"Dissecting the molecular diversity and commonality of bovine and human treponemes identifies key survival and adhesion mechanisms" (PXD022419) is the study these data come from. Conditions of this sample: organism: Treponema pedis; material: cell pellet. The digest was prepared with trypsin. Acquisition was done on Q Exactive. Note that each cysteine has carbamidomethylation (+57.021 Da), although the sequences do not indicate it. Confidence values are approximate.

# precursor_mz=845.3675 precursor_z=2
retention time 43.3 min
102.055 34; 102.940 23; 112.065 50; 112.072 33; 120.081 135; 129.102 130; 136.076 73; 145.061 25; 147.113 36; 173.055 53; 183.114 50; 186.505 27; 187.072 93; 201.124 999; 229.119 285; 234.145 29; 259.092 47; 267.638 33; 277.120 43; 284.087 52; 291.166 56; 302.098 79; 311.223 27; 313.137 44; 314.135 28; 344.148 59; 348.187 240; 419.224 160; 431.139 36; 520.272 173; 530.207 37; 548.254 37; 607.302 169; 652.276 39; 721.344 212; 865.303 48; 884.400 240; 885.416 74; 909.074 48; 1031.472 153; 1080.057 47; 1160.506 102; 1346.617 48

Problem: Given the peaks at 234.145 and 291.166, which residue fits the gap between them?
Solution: Gap of 57.021 observed, consistent with residue mass 57.021 for glycine (G).

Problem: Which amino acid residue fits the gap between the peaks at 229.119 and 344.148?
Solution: Gap 115.029: aspartate (D), residue mass 115.027.

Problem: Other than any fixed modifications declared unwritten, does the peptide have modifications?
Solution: No reportable modification.

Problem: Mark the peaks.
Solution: 147.113 -> y1 | 234.145 -> y2 | 291.166 -> y3 | 348.187 -> y4 | 419.224 -> y5 | 520.272 -> y6 | 607.302 -> y7 | 721.344 -> y8 | 884.400 -> y9 | 1031.472 -> y10 | 1160.506 -> y11 | 229.119 -> b2 | 344.148 -> b3 | 530.207 -> b5 | 129.102 -> y1-H2O | 201.124 -> a2 | 145.061 -> internal-GS | 173.055 -> internal-DG | 187.072 -> internal-GE | 259.092 -> internal-EE | 277.120 -> internal-EF | 284.087 -> internal-DGE-H2O | 302.098 -> internal-DGE | 431.139 -> internal-DGEE | 102.055 -> Imm-E | 120.081 -> Imm-F | 136.076 -> Imm-Y

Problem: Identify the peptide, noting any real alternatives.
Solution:
#1 DLDGEEFYNSTAGGSK, 99%

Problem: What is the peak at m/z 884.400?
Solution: Assignment for m/z 884.400: y9, i.e. the last 9 residues (YNSTAGGSK), charge 1+.

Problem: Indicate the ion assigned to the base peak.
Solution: That's a2 at m/z 201.124, in other words the first 2 residues (DL), charge 1+, minus CO.

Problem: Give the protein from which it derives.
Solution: 76K protein (TPE_0631, S5ZKQ0, Treponema pedis), residues 189 to 204.

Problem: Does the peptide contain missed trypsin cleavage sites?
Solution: There are none.